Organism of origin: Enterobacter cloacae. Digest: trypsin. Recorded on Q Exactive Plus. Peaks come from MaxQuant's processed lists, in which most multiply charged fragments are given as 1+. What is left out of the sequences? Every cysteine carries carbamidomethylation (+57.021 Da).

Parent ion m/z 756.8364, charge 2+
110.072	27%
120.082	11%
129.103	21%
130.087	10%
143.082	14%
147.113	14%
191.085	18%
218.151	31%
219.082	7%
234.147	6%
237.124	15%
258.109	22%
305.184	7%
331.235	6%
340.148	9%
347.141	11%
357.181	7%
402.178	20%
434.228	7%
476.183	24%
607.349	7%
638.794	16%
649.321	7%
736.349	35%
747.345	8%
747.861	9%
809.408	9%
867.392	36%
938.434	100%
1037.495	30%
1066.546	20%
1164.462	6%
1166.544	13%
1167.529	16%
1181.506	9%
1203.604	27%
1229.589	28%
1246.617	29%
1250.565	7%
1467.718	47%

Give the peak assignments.
- y1, 147.113
- y2, 234.147
- y3, 305.184
- y4, 434.228
- y6, 649.321
- y7, 736.349
- y8, 867.392
- y9, 938.434
- y10, 1037.495
- y11, 1166.544
- b2, 219.082
- b3, 347.141
- b4, 476.183
- y1-H2O, 129.103
- y1-NH3, 130.087
- y12-H2O++, 638.794
- a2, 191.085
- int. QE, 258.109
- int. QEV, 357.181

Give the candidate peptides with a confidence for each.
1. SMQEVAMSSQEASK (0.99)

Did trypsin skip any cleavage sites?
It has none.

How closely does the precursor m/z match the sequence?
That is an error of -0.9 ppm, since the calculated m/z is 756.8371.

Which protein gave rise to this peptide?
Biosynthetic arginine decarboxylase (speA, A0A6S5JQH4), residues 21 to 34.